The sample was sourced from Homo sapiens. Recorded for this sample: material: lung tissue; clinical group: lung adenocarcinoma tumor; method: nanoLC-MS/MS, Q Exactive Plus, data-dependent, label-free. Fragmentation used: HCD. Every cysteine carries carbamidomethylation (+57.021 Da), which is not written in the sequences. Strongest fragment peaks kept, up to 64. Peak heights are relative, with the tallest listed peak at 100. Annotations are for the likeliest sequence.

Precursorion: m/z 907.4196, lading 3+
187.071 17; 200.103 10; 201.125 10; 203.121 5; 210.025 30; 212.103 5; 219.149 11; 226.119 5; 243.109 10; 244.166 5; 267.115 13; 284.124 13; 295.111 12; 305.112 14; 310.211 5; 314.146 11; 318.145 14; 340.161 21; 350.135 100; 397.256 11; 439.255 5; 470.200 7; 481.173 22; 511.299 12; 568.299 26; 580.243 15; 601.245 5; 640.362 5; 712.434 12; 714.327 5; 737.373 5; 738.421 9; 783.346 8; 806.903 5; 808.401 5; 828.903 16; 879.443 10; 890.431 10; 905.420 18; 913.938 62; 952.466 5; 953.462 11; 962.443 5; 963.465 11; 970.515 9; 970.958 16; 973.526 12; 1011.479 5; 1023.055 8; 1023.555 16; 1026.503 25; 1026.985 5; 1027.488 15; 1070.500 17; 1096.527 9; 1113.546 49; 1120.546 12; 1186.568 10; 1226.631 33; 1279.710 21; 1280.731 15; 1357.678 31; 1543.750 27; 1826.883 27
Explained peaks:
y_3+ +HLK 397.256
y_4+ +N 511.299
y_6+ +NL 738.421
y_9+ +SCQ 1113.546
y_10+ +L 1226.631
y_11+ +M 1357.678
y_12+ +W 1543.750
y_15++ +PGE 913.938
y_16++ +N 970.958
y_18++ +AQ 1070.500
b_2+ +DA 187.071
b_3+ +Y 350.135
b_4+ +M 481.173
b_5+ +V 580.243
y_9-NH3+ 1096.527
y_15-NH3++ 905.420
y_16-NH3++ 962.443
AQ internal 200.103
LS internal 201.125
NP internal 212.103
QN internal 243.109
YM-CO internal 267.115
PGE internal 284.124
YM internal 295.111
AQN internal 314.146
QNP internal 340.161
PGEW internal 470.200
PGEWM internal 601.245
PGEWML internal 714.327
Best match: DAYMVAQNPGEWMLSCQNLNHLK selected as M+1
ID confidence: 90%
PTMs: only the fixed ones; Formula: C117H179N33O36S3; Calculated monoisotopic mass: 2718.2353 Da; Bond coverage: 13 of 22; From protein: Ceruloplasmin (CP, P00450); Position in protein: 323-345; Species: Homo sapiens